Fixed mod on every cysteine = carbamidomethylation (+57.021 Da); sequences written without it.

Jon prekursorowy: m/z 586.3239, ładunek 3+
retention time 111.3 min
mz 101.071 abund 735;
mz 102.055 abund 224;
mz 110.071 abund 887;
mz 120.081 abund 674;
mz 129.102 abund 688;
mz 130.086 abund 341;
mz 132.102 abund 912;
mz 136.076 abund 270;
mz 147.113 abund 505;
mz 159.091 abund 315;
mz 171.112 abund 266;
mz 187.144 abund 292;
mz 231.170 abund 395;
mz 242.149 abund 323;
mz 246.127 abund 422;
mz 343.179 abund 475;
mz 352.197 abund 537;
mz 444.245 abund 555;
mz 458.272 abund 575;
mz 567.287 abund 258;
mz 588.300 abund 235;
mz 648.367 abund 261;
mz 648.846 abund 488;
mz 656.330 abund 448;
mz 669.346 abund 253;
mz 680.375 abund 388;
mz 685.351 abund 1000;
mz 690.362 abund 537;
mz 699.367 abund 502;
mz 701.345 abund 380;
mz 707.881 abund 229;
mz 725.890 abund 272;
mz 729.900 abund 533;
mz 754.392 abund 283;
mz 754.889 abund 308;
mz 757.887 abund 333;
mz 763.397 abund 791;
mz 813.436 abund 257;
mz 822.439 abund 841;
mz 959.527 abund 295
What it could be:
1. LGQYIRLVEPGSPAEK | 99%
Molecular formula: C79H129N21O24
Theoretical neutral mass: 1755.9519 Da
Explained intensity: 42%
Cleavages seen: 8 of 15
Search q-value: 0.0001
Annotated peaks:
mz 101.071 abund 735 "immonium Q";
mz 102.055 abund 224 "immonium E";
mz 110.071 abund 887 "unassigned";
mz 120.081 abund 674 "unassigned";
mz 129.102 abund 688 "y1-H2O";
mz 130.086 abund 341 "y1-NH3";
mz 132.102 abund 912 "unassigned";
mz 136.076 abund 270 "immonium Y";
mz 147.113 abund 505 "y1";
mz 159.091 abund 315 "unassigned";
mz 171.112 abund 266 "b2";
mz 187.144 abund 292 "unassigned";
mz 231.170 abund 395 "unassigned";
mz 242.149 abund 323 "unassigned";
mz 246.127 abund 422 "unassigned";
mz 343.179 abund 475 "y7^2";
mz 352.197 abund 537 "unassigned";
mz 444.245 abund 555 "y4";
mz 458.272 abund 575 "unassigned";
mz 567.287 abund 258 "unassigned";
mz 588.300 abund 235 "y6";
mz 648.367 abund 261 "y12^2";
mz 648.846 abund 488 "b12-NH3^2";
mz 656.330 abund 448 "unassigned";
mz 669.346 abund 253 "unassigned";
mz 680.375 abund 388 "unassigned";
mz 685.351 abund 1000 "y7";
mz 690.362 abund 537 "unassigned";
mz 699.367 abund 502 "unassigned";
mz 701.345 abund 380 "unassigned";
mz 707.881 abund 229 "unassigned";
mz 725.890 abund 272 "unassigned";
mz 729.900 abund 533 "y13^2";
mz 754.392 abund 283 "unassigned";
mz 754.889 abund 308 "unassigned";
mz 757.887 abund 333 "unassigned";
mz 763.397 abund 791 "unassigned";
mz 813.436 abund 257 "y15-H2O^2";
mz 822.439 abund 841 "y15^2";
mz 959.527 abund 295 "unassigned"

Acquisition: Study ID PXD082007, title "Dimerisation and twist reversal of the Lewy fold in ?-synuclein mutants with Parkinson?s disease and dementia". The sample was obtained from Homo sapiens. Sample conditions: material: brain; extract: sarkosyl-insoluble fraction; method: label-free LC-MS/MS, Q Exactive Plus. Digested with trypsin. Acquired with HCD fragmentation.